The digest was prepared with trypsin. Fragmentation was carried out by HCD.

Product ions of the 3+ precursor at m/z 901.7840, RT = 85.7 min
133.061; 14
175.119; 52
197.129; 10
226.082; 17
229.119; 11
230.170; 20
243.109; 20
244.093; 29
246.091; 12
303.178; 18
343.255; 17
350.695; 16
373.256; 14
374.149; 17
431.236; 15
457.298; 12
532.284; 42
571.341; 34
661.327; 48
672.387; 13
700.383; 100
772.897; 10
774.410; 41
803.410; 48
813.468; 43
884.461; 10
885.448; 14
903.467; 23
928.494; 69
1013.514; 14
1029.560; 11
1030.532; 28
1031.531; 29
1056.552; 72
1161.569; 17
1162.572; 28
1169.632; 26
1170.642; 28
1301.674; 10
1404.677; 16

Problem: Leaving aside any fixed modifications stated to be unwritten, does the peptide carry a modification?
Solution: Yep: a TMT 6/10/11-plex tag on the N-terminus.

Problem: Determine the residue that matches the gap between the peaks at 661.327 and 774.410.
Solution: Spacing 113.083 -> leucine or isoleucine (L/I), residue mass 113.084.

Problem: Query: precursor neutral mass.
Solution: Neutral mass: 2702.330 Da; formula: (m/z − 1.00728) × 3.

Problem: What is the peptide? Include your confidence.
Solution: [TMT6plex]-INNEIDQLMNQMQQIETQQR (very strong)

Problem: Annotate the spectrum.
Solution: 175.119 = y1, 303.178 = y2, 431.236 = y3, 532.284 = y4, 661.327 = y5, 774.410 = y6, 1030.532 = y8, 1161.569 = y9, 343.255 = b1, 457.298 = b2, 571.341 = b3, 700.383 = b4, 813.468 = b5, 928.494 = b6, 1056.552 = b7, 1169.632 = b8, 884.461 = y7-H2O, 885.448 = y7-NH3, 672.387 = a4, 226.082 = NE-H2O internal, 229.119 = ID internal, 243.109 = NQ internal, 244.093 = NE internal, 246.091 = MN internal, 374.149 = MNQ internal, 230.170 = tag ion, 1031.531 = y8 M+1, 1170.642 = b8 M+1

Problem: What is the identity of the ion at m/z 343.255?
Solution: m/z 343.255 is identified as b1, representing the first residue (I), charge 1+.

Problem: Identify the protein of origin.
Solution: Structural maintenance of chromosomes protein 3 (SMC3, Q9UQE7), residues 707 to 726.